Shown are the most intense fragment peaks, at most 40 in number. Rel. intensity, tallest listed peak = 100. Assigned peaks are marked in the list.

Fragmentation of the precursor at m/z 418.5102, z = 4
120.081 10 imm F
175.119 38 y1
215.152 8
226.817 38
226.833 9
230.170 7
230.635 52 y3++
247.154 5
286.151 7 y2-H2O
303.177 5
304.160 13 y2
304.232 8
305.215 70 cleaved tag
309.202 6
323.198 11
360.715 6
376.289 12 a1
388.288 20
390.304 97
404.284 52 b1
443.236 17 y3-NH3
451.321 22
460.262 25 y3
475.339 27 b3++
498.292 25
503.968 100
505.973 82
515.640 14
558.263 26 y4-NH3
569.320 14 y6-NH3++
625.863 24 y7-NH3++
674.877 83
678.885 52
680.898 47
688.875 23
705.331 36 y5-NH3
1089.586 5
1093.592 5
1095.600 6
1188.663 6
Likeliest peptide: (+304.21)-VLK(+304.21)FDRER
Match confidence: secure
PTMs: a TMTpro tag on the N-terminus and a TMTpro tag on K3 | Elemental formula: C63[13C]14H129N17[15N]4O19 | Calculated monoisotopic mass: 1670.0125 Da | Matched intensity: 38% | Backbone bonds with an ion: 5 of 7 | Precursor neutral mass: 1670.012 Da | Order not shown by the fragments: L2-K3, F4-D5

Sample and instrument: The peptides result from digestion with trypsin. MS used: Orbitrap Fusion Lumos.